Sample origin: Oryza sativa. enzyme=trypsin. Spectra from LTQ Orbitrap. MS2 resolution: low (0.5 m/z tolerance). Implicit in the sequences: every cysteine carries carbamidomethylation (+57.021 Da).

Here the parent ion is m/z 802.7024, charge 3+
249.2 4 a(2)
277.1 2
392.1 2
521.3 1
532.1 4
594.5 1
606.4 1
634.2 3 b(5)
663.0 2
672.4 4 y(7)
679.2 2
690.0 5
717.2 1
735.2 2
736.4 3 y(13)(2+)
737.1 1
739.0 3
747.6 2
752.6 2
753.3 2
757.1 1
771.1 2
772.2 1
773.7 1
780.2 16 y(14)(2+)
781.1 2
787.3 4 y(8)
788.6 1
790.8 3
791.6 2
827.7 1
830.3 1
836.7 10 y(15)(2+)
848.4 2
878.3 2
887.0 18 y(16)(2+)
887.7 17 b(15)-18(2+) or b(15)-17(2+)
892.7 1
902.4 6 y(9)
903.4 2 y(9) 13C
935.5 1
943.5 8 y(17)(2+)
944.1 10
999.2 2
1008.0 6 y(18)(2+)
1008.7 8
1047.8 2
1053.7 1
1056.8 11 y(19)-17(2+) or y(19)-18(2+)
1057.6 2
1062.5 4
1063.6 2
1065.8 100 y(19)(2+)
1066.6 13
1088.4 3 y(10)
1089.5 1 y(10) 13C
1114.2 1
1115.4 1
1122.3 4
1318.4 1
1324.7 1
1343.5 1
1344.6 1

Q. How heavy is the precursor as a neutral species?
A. From (m/z − 1.00728) × 3 we get 2405.085 Da.

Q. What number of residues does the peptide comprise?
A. 21 residues in total.

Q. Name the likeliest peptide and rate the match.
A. YLDELTLSDHMWDDGNSLGPK (0.99)

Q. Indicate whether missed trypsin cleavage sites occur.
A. The peptide contains none.

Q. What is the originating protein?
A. Proteasome subunit beta (OsJ_30005, B9G4J9), residues 104 to 124 (not unique: other genes encoding it, 1).

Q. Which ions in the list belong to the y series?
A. y7, y8, y9, y10, y13, y14, y15, y16, y17, y18 and y19.

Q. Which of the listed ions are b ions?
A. b5.